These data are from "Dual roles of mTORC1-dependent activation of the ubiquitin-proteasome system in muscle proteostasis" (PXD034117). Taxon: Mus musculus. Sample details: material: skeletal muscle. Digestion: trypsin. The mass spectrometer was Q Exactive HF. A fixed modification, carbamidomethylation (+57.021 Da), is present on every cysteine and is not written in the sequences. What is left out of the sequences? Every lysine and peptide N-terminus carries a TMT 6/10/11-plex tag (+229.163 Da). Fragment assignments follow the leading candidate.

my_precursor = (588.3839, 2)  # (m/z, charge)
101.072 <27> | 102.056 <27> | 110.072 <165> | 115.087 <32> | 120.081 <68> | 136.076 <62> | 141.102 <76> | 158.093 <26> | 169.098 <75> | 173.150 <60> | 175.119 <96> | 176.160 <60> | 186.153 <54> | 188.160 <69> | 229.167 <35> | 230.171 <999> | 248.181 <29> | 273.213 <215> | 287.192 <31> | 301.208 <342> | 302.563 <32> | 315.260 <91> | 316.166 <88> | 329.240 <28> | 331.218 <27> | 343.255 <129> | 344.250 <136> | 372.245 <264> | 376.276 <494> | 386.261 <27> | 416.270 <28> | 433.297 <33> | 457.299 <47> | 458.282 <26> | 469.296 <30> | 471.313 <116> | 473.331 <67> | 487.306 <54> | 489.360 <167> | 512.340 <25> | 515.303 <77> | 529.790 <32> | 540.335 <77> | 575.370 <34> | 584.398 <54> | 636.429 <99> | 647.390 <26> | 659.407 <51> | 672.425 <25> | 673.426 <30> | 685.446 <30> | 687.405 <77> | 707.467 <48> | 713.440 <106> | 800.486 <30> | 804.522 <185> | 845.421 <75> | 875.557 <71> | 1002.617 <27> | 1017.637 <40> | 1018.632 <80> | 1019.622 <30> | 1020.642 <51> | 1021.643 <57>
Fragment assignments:
* 230.171 = cleaved tag
* 376.276 = y1
* 301.208 = b1
* 372.245 = b2
* 273.213 = a1
* 804.522 = y5
* 489.360 = y2
* 344.250 = a2
* 636.429 = y3
* 316.166 = int. PAF
* 687.405 = b5
* 540.335 = b4
* 875.557 = y6
* 120.081 = Imm-F
* 659.407 = a5
* 707.467 = y4
* 469.296 = b3
* 800.486 = b6
* 512.340 = a4
Suggested sequence: AAPAFLK - 99%
PTMs: only the fixed ones
Formula: C51[13C]8H96N10[15N]2O12
Calculated monoisotopic mass: 1174.7480 Da
Share of listed intensity explained: 59%
Backbone bonds with an ion: 6 of 6
Residues the ladder does not order: none